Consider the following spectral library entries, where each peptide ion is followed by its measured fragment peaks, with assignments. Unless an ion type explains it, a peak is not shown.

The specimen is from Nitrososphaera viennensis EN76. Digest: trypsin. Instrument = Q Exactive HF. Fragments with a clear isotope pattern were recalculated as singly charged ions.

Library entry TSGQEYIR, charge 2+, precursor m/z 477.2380
1. 74.061 476 a1
2. 84.045 76 immonium E-H2O
3. 86.097 126 immonium L/I
4. 101.071 95 immonium Q
5. 102.055 25 immonium E
6. 112.087 28 immonium R-NH3
7. 117.066 37 internal-SG-CO
8. 136.076 53 immonium Y
9. 145.061 101 internal-SG
10. 158.092 34 y1-NH3
11. 161.092 585 a2
12. 171.076 82 b2-H2O
13. 175.119 324 y1
14. 186.087 75 internal-GQ
15. 189.087 337 b2
16. 228.098 124 b3-H2O
17. 271.176 28 y2-NH3
18. 273.119 48 internal-SGQ
19. 288.203 105 y2
20. 315.130 30 internal-GQE
21. 345.681 62 y5-H2O++
22. 374.167 20 b4
23. 374.685 21 y6-NH3++
24. 426.714 19 y7++
25. 451.266 290 y3
26. 562.297 42 y4-H2O
27. 580.308 402 y4
28. 691.338 71 y5-NH3
29. 708.365 189 y5
30. 748.362 86 y6-NH3
31. 765.388 999 y6
32. 834.404 117 y7-H2O
33. 852.420 318 y7
Probability: 0.99

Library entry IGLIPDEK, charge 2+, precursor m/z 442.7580
1. 70.066 234 immonium P
2. 84.045 27 immonium E-H2O
3. 84.081 64 immonium K-NH3
4. 86.097 999 immonium L/I
5. 102.055 29 immonium E
6. 129.102 162 y1-H2O
7. 130.086 47 y1-NH3
8. 143.118 30 a2
9. 147.113 202 y1
10. 171.113 122 b2
11. 258.144 60 y2-H2O
12. 276.155 117 y2
13. 284.197 98 b3
14. 342.128 56 internal-PDE
15. 391.183 24 y3
16. 470.224 24 y4-H2O
17. 488.235 446 y4
18. 601.319 49 y5
19. 771.424 155 y7
Probability: 0.99